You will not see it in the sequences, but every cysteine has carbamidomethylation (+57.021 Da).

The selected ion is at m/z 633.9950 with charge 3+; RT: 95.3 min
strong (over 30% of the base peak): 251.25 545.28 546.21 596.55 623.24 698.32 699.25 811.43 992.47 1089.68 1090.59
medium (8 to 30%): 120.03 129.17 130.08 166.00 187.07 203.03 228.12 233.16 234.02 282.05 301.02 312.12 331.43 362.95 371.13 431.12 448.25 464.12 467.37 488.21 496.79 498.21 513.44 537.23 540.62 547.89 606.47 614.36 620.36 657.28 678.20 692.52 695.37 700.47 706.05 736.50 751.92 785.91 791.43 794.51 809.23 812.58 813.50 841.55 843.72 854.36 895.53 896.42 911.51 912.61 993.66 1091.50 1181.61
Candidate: IHFNWLPPSGKPMGYR (confidence 90%)
Precursor error: +0.9 ppm; Protein: Integrin beta-4 (ITGB4, P16144); Protein positions: 1143-1158; Organism: Homo sapiens; Precursor neutral mass: 1898.963 Da
Interpreted peaks:
| m/z | ion |
|---|---|
| 120.03 | F immonium |
| 233.16 | b2-H2O |
| 251.25 | b2 |
| 312.12 | y5++ |
| 448.25 | y8++ |
| 496.79 | y9++ |
| 545.28 | y10++ |
| 596.55 | y15+++ |
| 623.24 | y5 |
| 698.32 | b5 |
| 699.25 | b5 isotope |
| 751.92 | y13++ |
| 811.43 | b6 |
| 812.58 | b6 isotope |
| 895.53 | y8 |
| 992.47 | y9 |
| 993.66 | y9 isotope |
| 1089.68 | y10 |

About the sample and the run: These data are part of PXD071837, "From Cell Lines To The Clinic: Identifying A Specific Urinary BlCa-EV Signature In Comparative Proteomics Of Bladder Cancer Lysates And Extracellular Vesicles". The sample originates from Homo sapiens. Protease used: trypsin. The fragmentation method was HCD, and the measurements were made on Orbitrap Eclipse. Low-resolution MS/MS; allow 0.5 m/z on fragment masses.